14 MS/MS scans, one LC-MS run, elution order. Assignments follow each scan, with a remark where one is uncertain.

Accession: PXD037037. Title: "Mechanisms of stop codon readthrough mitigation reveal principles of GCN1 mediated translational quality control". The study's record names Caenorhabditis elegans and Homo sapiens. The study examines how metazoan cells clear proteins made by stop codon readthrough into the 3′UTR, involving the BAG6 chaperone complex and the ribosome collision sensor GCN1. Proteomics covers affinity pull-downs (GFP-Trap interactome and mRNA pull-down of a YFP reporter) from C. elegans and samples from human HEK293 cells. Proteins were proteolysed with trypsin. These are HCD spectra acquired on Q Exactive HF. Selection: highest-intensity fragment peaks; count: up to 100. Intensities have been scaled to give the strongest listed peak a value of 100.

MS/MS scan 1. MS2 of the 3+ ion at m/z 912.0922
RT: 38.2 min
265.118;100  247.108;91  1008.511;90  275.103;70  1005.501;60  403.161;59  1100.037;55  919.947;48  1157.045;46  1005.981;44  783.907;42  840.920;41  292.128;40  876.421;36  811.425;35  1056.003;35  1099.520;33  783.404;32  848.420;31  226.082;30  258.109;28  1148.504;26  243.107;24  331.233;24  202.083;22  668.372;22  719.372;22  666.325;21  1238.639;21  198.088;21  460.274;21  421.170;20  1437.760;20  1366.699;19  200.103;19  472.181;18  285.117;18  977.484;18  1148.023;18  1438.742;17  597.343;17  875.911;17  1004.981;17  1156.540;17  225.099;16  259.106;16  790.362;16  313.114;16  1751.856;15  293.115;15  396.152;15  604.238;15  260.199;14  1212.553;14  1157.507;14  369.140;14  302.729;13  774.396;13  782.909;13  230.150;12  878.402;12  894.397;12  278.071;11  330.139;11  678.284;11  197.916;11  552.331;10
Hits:
1) EYQNSTGNSADGAAGATKPN[+0.9840]EAHEAIK isolated at M+2 0.90
Fragment assignments:
260.199 y2
331.233 y3
460.274 y4
597.343 y5
668.372 y6
1238.639 y11
1366.699 y13
1437.760 y14
719.372 y14^2
783.404 y16^2
840.920 y17^2
1751.856 y18
876.421 y18^2
919.947 y19^2
1056.003 y22^2
1099.520 y23^2
1156.540 y24^2
293.115 b2
421.170 b3
774.396 y16-H2O^2
1148.023 y24-NH3^2
275.103 b2-H2O
403.161 b3-H2O
604.238 b5-H2O
265.118 a2
200.103 GAA internal
202.083 NS internal
230.150 TK internal
243.107 QN internal
259.106 GNS internal
292.128 YQ internal
330.139 QNS internal
783.907 y16^2 isotope
1157.045 y24^2 isotope

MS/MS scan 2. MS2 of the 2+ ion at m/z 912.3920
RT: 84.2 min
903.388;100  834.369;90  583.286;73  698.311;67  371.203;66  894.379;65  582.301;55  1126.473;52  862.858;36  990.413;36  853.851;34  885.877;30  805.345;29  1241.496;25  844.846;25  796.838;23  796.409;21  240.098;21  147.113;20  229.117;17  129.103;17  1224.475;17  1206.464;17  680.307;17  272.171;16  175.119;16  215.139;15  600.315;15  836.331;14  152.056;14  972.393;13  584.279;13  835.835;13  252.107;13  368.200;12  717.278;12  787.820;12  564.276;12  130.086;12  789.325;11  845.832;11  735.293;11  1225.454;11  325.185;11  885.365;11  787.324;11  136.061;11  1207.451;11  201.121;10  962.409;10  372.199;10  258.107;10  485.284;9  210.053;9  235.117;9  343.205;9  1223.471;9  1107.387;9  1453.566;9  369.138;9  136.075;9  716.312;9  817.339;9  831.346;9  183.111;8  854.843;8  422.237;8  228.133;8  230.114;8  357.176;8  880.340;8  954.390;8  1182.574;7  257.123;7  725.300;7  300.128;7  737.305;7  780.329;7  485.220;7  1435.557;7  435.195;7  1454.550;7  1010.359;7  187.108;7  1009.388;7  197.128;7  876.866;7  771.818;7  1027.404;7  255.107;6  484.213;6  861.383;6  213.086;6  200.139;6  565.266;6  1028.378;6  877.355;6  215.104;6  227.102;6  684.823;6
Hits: not identified

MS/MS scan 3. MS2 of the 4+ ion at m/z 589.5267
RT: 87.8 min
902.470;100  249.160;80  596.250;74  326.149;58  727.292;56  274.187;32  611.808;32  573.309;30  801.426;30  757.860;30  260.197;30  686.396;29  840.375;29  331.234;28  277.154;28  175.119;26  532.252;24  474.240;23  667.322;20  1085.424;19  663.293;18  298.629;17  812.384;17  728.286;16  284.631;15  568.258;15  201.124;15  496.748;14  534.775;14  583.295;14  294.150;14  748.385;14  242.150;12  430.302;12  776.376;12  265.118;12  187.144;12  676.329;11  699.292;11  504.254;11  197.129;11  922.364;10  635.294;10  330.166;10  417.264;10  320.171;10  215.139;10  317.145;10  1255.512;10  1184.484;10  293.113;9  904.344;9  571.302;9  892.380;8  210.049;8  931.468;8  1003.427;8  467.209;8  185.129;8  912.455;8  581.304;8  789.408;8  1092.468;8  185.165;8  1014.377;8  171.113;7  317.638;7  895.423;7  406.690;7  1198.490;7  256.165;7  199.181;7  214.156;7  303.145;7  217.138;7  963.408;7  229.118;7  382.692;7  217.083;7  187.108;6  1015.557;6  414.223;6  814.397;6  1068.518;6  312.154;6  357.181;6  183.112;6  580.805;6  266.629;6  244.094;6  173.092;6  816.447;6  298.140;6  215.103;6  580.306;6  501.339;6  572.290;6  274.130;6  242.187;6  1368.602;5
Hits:
1) YRM[+15.9949]EMLYEGPHDDEAAVAIK isolated at M+1 0.99
Fragment assignments:
260.197 y2
331.234 y3
430.302 y4
501.339 y5
816.447 y8
931.468 y9
534.775 y10^2
583.295 y11^2
611.808 y12^2
676.329 y13^2
757.860 y14^2
814.397 y15^2
320.171 b2
467.209 b3
596.250 b4
298.629 b4^2
727.292 b5
840.375 b6
242.187 y2-H2O
667.322 y13-H2O^2
303.145 b2-NH3
532.252 b4-CH4SO
663.293 b5-CH4SO
776.376 b6-CH4SO
568.258 a4
699.292 a5
812.384 a6
242.150 AAV internal

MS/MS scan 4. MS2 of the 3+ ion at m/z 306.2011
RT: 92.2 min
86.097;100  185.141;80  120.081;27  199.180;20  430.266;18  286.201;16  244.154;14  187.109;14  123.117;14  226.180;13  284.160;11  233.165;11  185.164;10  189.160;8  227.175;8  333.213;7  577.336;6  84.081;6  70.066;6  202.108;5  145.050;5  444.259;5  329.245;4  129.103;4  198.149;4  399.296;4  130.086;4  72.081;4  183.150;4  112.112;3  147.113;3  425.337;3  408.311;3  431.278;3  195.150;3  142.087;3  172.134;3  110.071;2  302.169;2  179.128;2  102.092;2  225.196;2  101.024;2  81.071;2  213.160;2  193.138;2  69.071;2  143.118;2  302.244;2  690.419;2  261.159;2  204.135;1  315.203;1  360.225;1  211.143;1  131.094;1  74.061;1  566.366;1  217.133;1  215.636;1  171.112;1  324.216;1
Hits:
1) LILFPK[+58.0055]K 0.70
2) something unlisted 0.30
Fragment assignments:
147.113 y1
74.061 y1^2
333.213 y2
430.266 y3
215.636 y3^2
577.336 y4
690.419 y5
227.175 b2
129.103 y1-H2O
130.086 y1-NH3
315.203 y2-H2O
566.366 b5-H2O
199.180 a2
233.165 LF-CO internal
261.159 LF internal
284.160 PK[+58.0055] internal
70.066 imm. P
84.081 imm. K-NH3
86.097 imm. L/I
120.081 imm. F

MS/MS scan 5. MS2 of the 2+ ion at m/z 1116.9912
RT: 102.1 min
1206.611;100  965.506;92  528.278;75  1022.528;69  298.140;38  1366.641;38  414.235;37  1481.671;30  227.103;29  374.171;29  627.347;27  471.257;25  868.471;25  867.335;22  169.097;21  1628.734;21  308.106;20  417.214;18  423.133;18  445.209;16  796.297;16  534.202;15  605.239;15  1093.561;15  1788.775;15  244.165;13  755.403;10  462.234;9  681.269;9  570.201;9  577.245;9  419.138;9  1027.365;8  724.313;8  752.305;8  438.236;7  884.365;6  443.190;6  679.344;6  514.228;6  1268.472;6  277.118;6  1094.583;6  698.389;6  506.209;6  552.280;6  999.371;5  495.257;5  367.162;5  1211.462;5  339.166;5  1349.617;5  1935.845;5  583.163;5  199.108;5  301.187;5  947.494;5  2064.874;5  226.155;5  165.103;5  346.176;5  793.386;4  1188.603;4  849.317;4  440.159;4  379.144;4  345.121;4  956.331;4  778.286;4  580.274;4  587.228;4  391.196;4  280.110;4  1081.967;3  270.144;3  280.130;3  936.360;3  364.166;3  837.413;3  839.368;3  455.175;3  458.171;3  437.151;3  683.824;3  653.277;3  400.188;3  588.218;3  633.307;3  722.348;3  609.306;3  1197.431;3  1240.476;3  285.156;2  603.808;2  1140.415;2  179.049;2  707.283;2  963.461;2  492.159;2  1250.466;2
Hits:
1) APEFC[+57.0215]FDC[+57.0215]P[+15.9949]AGPP[+15.9949]GAVGGP[+15.9949]GPK 0.70
2) something unlisted 0.30
Fragment assignments:
244.165 y2
301.187 y3
414.235 y4
471.257 y5
528.278 y6
627.347 y7
698.389 y8
755.403 y9
965.506 y11
1022.528 y12
1093.561 y13
1206.611 y14
603.808 y14^2
1366.641 y15
683.824 y15^2
1481.671 y16
1628.734 y17
1788.775 y18
1935.845 y19
2064.874 y20
169.097 b2
298.140 b3
445.209 b4
605.239 b5
752.305 b6
867.335 b7
1027.365 b8
1140.415 b9
1268.472 b11
226.155 y2-H2O
1349.617 y15-NH3
280.130 b3-H2O
587.228 b5-H2O
849.317 b7-H2O
1250.466 b11-H2O
270.144 a3
417.214 a4
577.245 a5
724.313 a6
999.371 a8
1240.476 a11
199.108 PE-CO internal
227.103 PE internal
277.118 EF internal
280.110 FC[+57.0215]-CO internal
285.156 GAVG internal
308.106 FC[+57.0215] internal
339.166 P[+15.9949]AGP internal
345.121 C[+57.0215]P[+15.9949]A internal
374.171 PEF internal
419.138 EFC[+57.0215]-H2O internal
423.133 C[+57.0215]FD internal
437.151 EFC[+57.0215] internal
438.236 PP[+15.9949]GAV internal
455.175 FC[+57.0215]F internal
495.257 PP[+15.9949]GAVG internal
534.202 PEFC[+57.0215] internal
570.201 FC[+57.0215]FD internal
583.163 C[+57.0215]FDC[+57.0215] internal
681.269 PEFC[+57.0215]F internal
796.297 PEFC[+57.0215]FD internal

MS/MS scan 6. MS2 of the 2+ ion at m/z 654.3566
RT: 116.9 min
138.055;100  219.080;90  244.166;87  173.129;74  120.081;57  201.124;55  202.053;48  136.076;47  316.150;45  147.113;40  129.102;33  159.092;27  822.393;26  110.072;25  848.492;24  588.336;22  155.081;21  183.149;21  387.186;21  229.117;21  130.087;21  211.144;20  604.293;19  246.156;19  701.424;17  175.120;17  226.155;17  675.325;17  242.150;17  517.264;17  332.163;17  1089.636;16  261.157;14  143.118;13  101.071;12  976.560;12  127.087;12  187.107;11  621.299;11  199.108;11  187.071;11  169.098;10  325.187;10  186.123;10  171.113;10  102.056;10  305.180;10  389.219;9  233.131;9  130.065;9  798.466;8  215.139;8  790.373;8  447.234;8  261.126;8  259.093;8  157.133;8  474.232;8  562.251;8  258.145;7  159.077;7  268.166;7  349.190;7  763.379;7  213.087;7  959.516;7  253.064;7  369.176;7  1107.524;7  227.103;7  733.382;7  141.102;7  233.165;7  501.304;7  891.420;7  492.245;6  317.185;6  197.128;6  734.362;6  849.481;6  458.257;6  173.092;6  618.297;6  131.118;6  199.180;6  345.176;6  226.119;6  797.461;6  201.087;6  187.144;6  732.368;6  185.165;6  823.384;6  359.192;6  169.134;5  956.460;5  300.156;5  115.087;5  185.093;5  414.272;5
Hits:
1) AM[+15.9949]LQFISSGLPK 0.99
Fragment assignments:
147.113 y1
244.166 y2
414.272 y4
501.304 y5
588.336 y6
701.424 y7
848.492 y8
1089.636 y10
219.080 b2
332.163 b3
129.102 y1-H2O
130.087 y1-NH3
226.155 y2-H2O
959.516 y9-NH3
155.081 b2-CH4SO
268.166 b3-CH4SO
258.145 SGL internal
345.176 ISSG internal
389.219 LQF internal
101.071 imm. Q
120.081 imm. F

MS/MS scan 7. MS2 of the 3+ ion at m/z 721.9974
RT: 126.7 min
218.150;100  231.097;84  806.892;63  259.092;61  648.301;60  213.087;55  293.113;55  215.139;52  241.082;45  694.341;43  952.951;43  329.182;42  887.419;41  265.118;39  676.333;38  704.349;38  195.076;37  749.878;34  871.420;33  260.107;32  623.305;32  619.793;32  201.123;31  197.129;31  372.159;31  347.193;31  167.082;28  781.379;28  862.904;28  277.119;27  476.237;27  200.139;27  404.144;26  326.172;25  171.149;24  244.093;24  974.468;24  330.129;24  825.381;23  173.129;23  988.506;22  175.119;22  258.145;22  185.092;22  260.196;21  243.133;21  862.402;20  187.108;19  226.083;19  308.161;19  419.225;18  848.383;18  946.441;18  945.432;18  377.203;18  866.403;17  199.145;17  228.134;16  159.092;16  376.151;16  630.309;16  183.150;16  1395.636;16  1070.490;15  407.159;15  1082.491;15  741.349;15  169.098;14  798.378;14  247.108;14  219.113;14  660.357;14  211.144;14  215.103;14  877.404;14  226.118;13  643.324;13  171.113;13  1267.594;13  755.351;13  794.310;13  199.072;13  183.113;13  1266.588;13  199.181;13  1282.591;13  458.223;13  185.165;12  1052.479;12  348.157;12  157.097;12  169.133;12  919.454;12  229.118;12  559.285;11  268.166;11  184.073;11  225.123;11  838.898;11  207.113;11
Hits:
1) EEYENFLREQMAFEEAK isolated at M+1 0.99
Fragment assignments:
218.150 y2
347.193 y3
476.237 y4
623.305 y5
694.341 y6
825.381 y7
1082.491 y9
619.793 y10^2
676.333 y11^2
749.878 y12^2
806.892 y13^2
871.420 y14^2
952.951 y15^2
259.092 b2
200.139 y2-H2O
201.123 y2-NH3
329.182 y3-H2O
458.223 y4-H2O
741.349 y12-NH3^2
798.378 y13-NH3^2
862.402 y14-H2O^2
862.904 y14-NH3^2
241.082 b2-H2O
404.144 b3-H2O
794.310 b6-H2O
231.097 a2
330.129 EEA internal
348.157 AFE internal
407.159 YEN internal

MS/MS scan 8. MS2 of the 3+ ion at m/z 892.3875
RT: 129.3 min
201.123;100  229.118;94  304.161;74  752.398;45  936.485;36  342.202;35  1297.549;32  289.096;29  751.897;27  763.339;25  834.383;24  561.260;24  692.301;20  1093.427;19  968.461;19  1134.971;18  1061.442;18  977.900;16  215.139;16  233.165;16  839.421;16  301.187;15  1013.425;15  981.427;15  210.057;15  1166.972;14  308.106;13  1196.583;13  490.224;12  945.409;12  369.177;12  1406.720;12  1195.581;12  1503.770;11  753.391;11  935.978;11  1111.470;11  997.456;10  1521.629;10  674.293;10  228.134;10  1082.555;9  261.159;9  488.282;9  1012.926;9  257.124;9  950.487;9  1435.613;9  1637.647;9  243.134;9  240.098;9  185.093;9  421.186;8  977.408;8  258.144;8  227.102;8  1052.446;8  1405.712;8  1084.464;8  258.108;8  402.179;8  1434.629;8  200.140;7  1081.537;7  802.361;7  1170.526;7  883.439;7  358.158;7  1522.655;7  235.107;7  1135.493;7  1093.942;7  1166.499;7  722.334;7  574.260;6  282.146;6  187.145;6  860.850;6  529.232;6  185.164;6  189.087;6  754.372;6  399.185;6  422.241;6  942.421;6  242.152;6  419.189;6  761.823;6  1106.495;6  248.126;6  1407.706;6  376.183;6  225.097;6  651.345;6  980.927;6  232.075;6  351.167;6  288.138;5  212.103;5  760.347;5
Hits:
1) DIIFC[+57.0215]AGLM[+15.9949]DSHGENYAAMAADER isolated at M+2 0.80
2) DIIFC[+57.0215]AGLM[+15.9949]DSHGEN[+0.9840]YAAMAADER isolated at M+1 0.15
The 1 Da shift has two readings: isotope or deamidation.
Fragment assignments (top candidate):
304.161 y2
419.189 y3
490.224 y4
561.260 y5
692.301 y6
763.339 y7
834.383 y8
997.456 y9
1111.470 y10
1297.549 y12
1521.629 y14
977.408 y18^2
1012.926 y19^2
229.118 b2
342.202 b3
674.293 y6-H2O
945.409 y18-CH4SO^2
980.927 y19-CH4SO^2
201.123 a2
242.152 AGL internal
258.108 AAD internal
289.096 C[+57.0215]AG internal
402.179 C[+57.0215]AGL internal
981.427 y19-CH4SO^2 isotope
1013.425 y19^2 isotope

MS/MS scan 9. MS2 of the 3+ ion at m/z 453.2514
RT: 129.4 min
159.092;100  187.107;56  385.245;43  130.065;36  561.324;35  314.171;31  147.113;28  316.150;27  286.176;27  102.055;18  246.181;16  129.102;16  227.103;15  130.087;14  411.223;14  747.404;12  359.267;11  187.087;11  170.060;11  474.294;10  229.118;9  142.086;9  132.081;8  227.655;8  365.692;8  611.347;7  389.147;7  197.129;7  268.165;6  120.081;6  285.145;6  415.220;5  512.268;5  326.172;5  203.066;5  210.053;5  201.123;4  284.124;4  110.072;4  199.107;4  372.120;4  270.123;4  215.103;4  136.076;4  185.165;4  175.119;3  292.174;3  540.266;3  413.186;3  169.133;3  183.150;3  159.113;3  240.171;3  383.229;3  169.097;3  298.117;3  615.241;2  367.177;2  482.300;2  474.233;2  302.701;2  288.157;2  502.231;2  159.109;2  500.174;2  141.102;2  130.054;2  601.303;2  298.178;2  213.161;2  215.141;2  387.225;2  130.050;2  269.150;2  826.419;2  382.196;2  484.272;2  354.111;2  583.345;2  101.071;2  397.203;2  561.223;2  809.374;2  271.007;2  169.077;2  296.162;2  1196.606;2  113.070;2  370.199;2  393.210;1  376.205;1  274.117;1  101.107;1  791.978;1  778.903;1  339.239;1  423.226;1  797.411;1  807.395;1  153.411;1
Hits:
1) VK[+58.0055]VPEWSDLVK 0.75
2) something unlisted 0.25
Fragment assignments:
147.113 y1
246.181 y2
359.267 y3
474.294 y4
561.324 y5
747.404 y6
286.176 b2
385.245 b3
482.300 b4
611.347 b5
129.102 y1-H2O
130.087 y1-NH3
365.692 y6-NH3^2
268.165 b2-H2O
269.150 b2-NH3
583.345 a5
169.133 VP-CO internal
185.165 LV-CO internal
197.129 VP internal
199.107 PE-CO internal
201.123 DL-CO internal
203.066 SD internal
213.161 LV internal
227.103 PE internal
229.118 DL internal
274.117 WS internal
316.150 SDL internal
326.172 VPE internal
383.229 K[+58.0055]VP internal
389.147 WSD internal
415.220 SDLV internal
502.231 WSDL internal
512.268 K[+58.0055]VPE internal
615.241 PEWSD internal
101.107 imm. K
102.055 imm. E
159.092 imm. W

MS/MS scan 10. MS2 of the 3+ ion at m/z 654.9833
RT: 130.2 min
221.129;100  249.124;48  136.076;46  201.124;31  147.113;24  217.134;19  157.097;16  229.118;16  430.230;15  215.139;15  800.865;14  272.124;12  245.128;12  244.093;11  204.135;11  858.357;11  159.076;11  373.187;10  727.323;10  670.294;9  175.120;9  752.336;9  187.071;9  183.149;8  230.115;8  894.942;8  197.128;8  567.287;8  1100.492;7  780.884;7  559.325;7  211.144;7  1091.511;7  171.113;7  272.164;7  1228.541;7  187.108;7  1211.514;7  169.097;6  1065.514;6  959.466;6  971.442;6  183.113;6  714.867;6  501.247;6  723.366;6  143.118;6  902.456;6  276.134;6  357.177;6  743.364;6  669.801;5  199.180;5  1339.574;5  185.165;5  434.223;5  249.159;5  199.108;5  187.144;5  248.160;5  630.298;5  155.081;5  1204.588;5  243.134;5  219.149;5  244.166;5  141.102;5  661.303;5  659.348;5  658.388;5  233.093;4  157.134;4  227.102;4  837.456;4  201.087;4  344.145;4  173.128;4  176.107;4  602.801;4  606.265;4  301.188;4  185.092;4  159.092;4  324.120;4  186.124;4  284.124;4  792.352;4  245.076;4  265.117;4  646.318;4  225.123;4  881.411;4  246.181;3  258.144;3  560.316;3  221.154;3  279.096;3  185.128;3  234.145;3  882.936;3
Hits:
1) TFLPFQQEIMC[+57.0215]HGPEK isolated at M+1 0.99
Fragment assignments:
147.113 y1
187.108 y3^2
430.230 y4
567.287 y5
727.323 y6
858.357 y7
971.442 y8
1100.492 y9
1228.541 y10
752.336 y12^2
800.865 y13^2
249.124 b2
258.144 y2-H2O
1211.514 y10-NH3
606.265 y10-NH3^2
1339.574 y11-NH3
669.801 y11-H2O^2
670.294 y11-NH3^2
792.352 y13-NH3^2
221.129 a2
284.124 GPE internal
373.187 PFQ internal
501.247 PFQQ internal

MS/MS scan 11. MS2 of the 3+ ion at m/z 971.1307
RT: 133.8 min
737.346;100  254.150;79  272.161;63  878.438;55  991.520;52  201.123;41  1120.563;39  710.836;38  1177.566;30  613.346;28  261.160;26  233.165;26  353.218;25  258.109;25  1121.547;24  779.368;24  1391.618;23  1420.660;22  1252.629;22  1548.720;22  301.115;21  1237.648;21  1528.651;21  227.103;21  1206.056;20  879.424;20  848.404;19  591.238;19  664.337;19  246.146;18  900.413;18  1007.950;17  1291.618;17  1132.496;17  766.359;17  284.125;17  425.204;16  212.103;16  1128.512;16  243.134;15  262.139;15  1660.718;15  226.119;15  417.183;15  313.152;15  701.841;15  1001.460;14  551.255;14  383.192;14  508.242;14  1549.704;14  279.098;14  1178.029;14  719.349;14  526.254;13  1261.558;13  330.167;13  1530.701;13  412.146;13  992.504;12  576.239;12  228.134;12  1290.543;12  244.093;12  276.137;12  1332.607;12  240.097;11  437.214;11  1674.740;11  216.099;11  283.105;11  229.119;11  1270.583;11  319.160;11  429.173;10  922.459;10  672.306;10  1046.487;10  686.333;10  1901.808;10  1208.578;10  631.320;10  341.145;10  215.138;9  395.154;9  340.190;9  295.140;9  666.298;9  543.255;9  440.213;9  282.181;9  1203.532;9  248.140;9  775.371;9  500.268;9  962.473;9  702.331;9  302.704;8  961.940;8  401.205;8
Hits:
1) AVTVEGPELLNQMHTSAMTYPNTYDK isolated at M+1 0.99
Fragment assignments:
262.139 y2
425.204 y3
526.254 y4
737.346 y6
900.413 y7
1001.460 y8
1132.496 y9
1203.532 y10
1391.618 y12
1528.651 y13
1901.808 y16
1007.950 y17^2
1177.566 y20^2
1206.056 y21^2
1270.583 y22^2
272.161 b3
500.268 b5
508.242 y4-H2O
719.349 y6-H2O
1261.558 y22-H2O^2
254.150 b3-H2O
353.218 b4-H2O
284.125 EGP internal
295.140 PNT-H2O internal
313.152 PNT internal
330.167 TVE internal
383.192 VEGP internal
591.238 PNTYD internal

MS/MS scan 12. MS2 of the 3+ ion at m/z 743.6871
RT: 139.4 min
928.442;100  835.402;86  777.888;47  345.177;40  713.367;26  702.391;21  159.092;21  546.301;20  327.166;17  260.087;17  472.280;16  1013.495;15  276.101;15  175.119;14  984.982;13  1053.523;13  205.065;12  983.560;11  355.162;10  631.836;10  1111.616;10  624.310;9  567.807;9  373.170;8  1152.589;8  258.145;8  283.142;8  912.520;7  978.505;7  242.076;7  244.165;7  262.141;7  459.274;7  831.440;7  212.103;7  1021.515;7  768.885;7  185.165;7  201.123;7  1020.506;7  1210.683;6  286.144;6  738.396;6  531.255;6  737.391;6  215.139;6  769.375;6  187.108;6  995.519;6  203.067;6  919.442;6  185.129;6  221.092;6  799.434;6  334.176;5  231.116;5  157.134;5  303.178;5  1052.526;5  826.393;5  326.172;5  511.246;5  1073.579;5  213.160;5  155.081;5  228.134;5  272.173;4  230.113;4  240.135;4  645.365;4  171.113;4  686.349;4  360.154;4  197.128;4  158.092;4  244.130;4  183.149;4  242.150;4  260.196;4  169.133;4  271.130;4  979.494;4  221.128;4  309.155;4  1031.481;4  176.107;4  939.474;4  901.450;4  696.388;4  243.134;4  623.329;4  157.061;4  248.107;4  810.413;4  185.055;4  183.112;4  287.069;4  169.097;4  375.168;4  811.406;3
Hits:
1) SN[+0.9840]GLWDEYQRFEGVSGVAGR isolated at M+1 0.90
Fragment assignments:
175.119 y1
303.178 y3
546.301 y6
645.365 y7
702.391 y8
831.440 y9
978.505 y10
567.807 y11^2
631.836 y12^2
713.367 y13^2
777.888 y14^2
835.402 y15^2
928.442 y16^2
984.982 y17^2
1013.495 y18^2
203.067 b2
260.087 b3
373.170 b4
158.092 y1-NH3
768.885 y14-H2O^2
769.375 y14-NH3^2
826.393 y15-H2O^2
919.442 y16-H2O^2
185.055 b2-H2O
242.076 b3-H2O
355.162 b4-H2O
345.177 a4
169.097 VS-H2O internal
171.113 GL internal
187.108 VS internal
228.134 GVA internal
244.130 GVS internal
159.092 imm. W

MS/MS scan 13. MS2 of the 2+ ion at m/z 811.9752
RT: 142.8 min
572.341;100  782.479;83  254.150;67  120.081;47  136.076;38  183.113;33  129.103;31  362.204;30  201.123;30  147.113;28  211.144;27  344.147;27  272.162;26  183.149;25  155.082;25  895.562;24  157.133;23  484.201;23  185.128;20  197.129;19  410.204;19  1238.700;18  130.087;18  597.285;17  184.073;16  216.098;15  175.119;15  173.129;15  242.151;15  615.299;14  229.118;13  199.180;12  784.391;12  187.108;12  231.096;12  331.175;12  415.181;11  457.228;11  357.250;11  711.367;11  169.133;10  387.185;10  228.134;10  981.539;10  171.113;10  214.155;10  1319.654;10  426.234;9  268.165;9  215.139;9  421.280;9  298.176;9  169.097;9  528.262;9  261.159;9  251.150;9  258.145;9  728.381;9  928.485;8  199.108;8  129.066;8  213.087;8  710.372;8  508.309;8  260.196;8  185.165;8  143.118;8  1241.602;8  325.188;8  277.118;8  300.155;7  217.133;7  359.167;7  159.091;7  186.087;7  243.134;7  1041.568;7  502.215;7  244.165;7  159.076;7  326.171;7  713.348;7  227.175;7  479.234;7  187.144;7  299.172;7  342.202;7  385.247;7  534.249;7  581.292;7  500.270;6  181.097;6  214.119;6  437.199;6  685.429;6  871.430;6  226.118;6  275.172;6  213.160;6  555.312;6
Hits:
1) ISAIDDLLPLPISQK 0.99
Fragment assignments:
147.113 y1
275.172 y2
362.204 y3
572.341 y5
685.429 y6
782.479 y7
895.562 y8
1238.700 y11
201.123 b2
272.162 b3
385.247 b4
500.270 b5
615.299 b6
728.381 b7
129.103 y1-H2O
130.087 y1-NH3
258.145 y2-NH3
555.312 y5-NH3
183.113 b2-H2O
254.150 b3-H2O
597.285 b6-H2O
710.372 b7-H2O
173.129 a2
244.165 a3
357.250 a4
298.176 PIS internal
300.155 AID internal
342.202 DLL internal
344.147 IDD internal
387.185 SAID internal
415.181 AIDD internal
421.280 LPLP internal
426.234 PISQ internal
457.228 IDDL internal

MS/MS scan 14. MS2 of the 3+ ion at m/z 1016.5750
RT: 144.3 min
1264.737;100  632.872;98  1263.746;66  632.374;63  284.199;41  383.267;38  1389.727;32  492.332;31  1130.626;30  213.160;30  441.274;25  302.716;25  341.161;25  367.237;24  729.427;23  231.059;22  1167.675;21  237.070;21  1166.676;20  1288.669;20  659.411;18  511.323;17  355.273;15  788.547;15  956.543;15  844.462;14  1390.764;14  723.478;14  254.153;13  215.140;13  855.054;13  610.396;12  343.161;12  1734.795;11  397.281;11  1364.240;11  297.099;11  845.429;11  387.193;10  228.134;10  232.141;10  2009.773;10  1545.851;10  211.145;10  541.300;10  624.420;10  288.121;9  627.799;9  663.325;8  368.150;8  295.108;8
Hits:
1) IVAVIGAVVDVQFDENLPPILNGLEVVGR isolated at M+2 0.70
2) IVAVIGAVVDVQFDENLPPILN[+0.9840]GLEVVGR isolated at M+1 0.15
The 1 Da shift has two readings: isotope or deamidation.
Fragment assignments (top candidate):
232.141 y2
729.427 y7
1263.746 y12
632.374 y12^2
213.160 b2
284.199 b3
383.267 b4
723.478 b8
355.273 a4
228.134 GAV internal
343.161 DVQ internal
441.274 LEVV internal
632.872 y12^2 isotope